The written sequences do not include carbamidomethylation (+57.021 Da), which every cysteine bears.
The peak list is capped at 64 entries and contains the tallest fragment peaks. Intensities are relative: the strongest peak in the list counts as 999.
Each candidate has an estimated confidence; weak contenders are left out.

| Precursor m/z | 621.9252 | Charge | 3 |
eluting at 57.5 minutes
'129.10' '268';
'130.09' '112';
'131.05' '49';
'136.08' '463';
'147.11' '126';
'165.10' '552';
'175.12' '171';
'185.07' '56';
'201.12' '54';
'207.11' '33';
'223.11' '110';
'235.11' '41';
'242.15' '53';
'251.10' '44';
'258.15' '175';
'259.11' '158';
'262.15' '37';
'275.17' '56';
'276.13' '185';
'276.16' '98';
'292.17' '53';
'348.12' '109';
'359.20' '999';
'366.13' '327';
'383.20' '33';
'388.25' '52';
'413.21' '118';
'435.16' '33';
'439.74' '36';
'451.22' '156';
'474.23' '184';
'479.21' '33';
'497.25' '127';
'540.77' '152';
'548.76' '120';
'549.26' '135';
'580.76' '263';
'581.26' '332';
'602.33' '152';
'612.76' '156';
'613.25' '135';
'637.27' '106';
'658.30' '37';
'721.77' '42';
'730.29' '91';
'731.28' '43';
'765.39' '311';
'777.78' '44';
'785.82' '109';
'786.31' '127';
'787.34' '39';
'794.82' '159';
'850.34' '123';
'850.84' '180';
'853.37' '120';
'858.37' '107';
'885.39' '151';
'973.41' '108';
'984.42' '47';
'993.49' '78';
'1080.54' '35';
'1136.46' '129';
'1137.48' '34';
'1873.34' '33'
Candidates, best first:
1. FQEADHYDAENMHEK | almost certain
Modified residues: none | Formula: C79H110N22O29S | Theoretical neutral mass: 1862.7530 Da | Error: +0.4 ppm | Matched intensity: 35% | Order not shown by the fragments: F1-Q2, A4-D5, N11-M12
Fragment ions: y1-18 129.10, y1-17 130.09, imm(Y) 136.08, y1 147.11, y3^2+ 207.11, y2-18 258.15, b2-17 259.11, b2 276.13, y2 276.16, y3 413.21, y10^2+ 637.27, y5 658.30, y12^2+ 730.29, y13-18^2+ 785.82, y13-17^2+ 786.31, y6 787.34, b13^2+ 794.82, y14-17^2+ 850.34, y14-17^2+ 13C 850.84, y7 858.37, y8 973.41, y9 1136.46
Probably mixed in: YSDIYKDPSR, charge 2, m/z 622.30; its peaks: y1 175.12, b2 251.10, y2 262.15, y3 359.20, b3 366.13, y4 474.23, b4 479.21, y5 602.33, y6 765.39, b7 885.39, y9 1080.54

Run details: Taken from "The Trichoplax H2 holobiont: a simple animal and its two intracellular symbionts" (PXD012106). Source species: Trichoplax sp. H2. Sample details: material: whole animals. Peptides were generated by digestion with trypsin. Spectra were recorded on Q Exactive using HCD fragmentation.